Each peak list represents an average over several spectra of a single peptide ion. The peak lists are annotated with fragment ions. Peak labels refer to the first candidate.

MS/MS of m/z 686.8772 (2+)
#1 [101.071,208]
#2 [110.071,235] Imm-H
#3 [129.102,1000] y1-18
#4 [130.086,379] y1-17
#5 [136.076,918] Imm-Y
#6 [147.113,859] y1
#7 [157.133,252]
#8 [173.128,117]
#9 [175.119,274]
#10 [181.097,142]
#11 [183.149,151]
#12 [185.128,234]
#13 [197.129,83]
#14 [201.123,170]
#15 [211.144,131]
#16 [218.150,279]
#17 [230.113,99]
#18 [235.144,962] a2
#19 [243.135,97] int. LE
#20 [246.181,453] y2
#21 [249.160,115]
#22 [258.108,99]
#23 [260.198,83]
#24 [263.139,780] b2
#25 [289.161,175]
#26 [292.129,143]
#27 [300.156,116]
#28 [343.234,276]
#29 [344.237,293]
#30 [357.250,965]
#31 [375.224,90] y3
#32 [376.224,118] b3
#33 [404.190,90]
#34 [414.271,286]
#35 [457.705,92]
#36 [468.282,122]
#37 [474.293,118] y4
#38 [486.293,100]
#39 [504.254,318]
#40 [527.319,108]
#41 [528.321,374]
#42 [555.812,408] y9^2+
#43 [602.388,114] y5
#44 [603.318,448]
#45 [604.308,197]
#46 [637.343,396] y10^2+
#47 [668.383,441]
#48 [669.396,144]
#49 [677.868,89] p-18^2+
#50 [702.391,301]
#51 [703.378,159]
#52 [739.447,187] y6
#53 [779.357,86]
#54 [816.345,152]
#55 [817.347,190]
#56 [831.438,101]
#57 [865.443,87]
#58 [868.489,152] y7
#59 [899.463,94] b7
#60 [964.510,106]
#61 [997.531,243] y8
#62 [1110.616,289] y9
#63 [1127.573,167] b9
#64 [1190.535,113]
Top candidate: VYLEEHKVEVK
Confidence: 0.99
PTMs: none; Molecular formula: C63H101N15O19; Calculated monoisotopic mass: 1371.7398 Da; Matched intensity: 49%; Taxon: Escherichia coli; Residues the ladder does not order: none

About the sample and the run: The sample derives from Escherichia coli. The data were collected using HCD fragmentation.